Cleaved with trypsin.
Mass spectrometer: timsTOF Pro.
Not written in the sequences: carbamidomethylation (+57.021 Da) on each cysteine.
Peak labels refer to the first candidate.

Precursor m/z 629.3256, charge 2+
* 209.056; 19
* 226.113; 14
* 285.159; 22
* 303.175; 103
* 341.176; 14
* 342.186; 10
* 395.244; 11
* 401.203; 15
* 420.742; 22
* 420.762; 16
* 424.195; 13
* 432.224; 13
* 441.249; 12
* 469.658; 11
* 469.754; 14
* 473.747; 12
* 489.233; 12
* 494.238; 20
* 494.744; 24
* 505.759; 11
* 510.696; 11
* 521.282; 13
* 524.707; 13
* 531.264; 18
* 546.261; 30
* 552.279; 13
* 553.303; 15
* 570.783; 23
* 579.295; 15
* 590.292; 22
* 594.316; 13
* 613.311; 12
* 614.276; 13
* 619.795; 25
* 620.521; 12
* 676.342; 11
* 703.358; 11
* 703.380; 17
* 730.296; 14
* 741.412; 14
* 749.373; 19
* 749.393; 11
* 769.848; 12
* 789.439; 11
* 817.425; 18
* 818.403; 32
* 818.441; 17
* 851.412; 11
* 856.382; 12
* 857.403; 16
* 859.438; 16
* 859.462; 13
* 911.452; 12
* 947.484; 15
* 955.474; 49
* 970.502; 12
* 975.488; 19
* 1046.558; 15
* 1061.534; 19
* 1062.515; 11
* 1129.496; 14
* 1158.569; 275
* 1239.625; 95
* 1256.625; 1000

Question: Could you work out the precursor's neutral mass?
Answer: First m/z − 1.00728, then × 2: 1256.637 Da.

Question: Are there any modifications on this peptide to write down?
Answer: Nope.

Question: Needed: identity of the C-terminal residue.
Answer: Residue: arginine (R).

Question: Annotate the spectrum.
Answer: y2 +QR at 303.175, y4 +AD at 489.233, y5 +T at 590.292, y6 +L at 703.380, y7 +D at 818.403, y8^2+ +K at 473.747, y9 +D at 1061.534, y9^2+ at 531.264, y10 +P at 1158.569, b9 at 955.474, y10-H2O^2+ at 570.783, internal DLTA at 401.203

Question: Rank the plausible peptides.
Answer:
  VPDKDLTADQR	99%

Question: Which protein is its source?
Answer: DUF885 domain-containing protein (CCNA_03382, A0A0H3CCY9), residues 90 to 100.